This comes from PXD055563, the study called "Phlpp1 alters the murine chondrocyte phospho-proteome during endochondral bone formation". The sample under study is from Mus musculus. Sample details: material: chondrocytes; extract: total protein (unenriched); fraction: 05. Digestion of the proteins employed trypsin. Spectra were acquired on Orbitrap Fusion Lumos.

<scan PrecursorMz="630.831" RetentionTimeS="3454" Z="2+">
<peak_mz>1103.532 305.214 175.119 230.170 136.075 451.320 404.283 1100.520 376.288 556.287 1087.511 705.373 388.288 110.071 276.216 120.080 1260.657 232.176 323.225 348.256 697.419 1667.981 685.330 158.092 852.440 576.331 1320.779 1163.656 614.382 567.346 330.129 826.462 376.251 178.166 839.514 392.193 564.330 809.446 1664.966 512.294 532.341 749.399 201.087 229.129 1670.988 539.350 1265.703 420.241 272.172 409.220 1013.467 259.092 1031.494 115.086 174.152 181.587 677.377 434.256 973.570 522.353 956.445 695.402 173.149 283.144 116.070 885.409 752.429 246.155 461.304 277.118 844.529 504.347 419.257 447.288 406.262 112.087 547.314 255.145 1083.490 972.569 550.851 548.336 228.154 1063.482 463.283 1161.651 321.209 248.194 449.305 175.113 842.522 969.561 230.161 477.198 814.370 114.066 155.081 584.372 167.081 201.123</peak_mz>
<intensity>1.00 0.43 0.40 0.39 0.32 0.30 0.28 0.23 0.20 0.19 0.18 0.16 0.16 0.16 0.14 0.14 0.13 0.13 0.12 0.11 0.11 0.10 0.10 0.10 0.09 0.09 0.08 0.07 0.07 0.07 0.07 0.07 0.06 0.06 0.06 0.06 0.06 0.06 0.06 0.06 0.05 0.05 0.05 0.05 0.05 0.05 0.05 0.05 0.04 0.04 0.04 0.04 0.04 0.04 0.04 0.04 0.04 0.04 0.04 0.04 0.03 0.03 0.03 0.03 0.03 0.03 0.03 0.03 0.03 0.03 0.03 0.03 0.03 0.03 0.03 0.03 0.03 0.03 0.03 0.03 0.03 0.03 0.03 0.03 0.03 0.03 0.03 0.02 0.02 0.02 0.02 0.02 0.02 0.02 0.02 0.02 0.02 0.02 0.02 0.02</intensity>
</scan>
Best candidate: [TMTpro]-AAEEFYAR, probability 0.99
Modifications: a TMTpro tag on the N-terminus; Elemental formula: C51[13C]7H86N12[15N]2O17; Theoretical neutral mass: 1259.6471 Da; Matched intensity: 32%; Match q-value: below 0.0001; Taxon: Mus musculus; Neutral mass: 1259.647 Da; Residues whose order the peaks leave open: none
Ions assigned: 175.119 [y1], 246.155 [y2], 409.220 [y3], 556.287 [y4], 685.330 [y5], 814.370 [y6], 885.409 [y7], 376.251 [b1], 447.288 [b2], 576.331 [b3], 705.373 [b4], 852.440 [b5], 158.092 [y1-NH3], 229.129 [y2-NH3], 392.193 [y3-NH3], 348.256 [a1], 548.336 [a3], 677.377 [a4], 1260.657 [precursor], 330.129 [int AEE], 477.198 [int AEEF], 112.087 [imm R-NH3], 120.080 [imm F], 136.075 [imm Y], 305.214 [tag ion]